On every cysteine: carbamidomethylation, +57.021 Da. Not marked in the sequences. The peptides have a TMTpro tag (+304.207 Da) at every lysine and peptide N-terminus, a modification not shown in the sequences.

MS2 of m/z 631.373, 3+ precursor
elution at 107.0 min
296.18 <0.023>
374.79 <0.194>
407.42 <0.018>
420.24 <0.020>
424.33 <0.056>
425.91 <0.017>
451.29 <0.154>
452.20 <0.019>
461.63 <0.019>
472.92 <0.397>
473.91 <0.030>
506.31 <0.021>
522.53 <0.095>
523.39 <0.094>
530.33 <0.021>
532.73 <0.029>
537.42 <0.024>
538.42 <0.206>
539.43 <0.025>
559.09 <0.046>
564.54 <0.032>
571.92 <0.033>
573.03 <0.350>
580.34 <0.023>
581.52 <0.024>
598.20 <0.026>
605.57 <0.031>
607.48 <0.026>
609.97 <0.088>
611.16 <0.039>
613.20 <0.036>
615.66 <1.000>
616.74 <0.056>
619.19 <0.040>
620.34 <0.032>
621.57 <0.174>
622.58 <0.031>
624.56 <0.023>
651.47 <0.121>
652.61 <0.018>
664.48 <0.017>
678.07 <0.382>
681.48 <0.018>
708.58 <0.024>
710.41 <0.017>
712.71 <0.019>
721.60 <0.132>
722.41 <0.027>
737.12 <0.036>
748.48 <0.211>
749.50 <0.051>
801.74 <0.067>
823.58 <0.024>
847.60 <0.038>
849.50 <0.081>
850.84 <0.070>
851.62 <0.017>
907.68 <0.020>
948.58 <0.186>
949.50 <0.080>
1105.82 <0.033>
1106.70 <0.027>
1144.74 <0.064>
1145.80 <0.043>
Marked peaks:
mz,ion
451.29,y1
580.34,y2
651.47,y3
748.48,y4
374.79,y4(2+)
847.60,y5
424.33,y5(2+)
522.53,y7(2+)
849.50,b5
1144.74,b8
573.03,b8(2+)
621.57,b9(2+)
721.60,b11(2+)
452.20,y1 isotope
652.61,y3 isotope
749.50,y4 isotope
1145.80,b8 isotope
Possible peptides:
1) VQPGYPVVPAEK: 0.95
PTMs: only the fixed ones | Theoretical neutral mass: 1891.1064 Da | Bonds covered: 6 of 11 | Protein match: A-kinase anchor protein 1, mitochondrial (AKAP1, Q92667) | Precursor neutral mass: 1891.097 Da | Residues the ladder does not order: V1-Y5, P6-V7

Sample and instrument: Derived from Homo sapiens. Digestion: trypsin. Precursors were fragmented using CID; instrument: Orbitrap Fusion. Fragment m/z values are accurate only to about 0.5.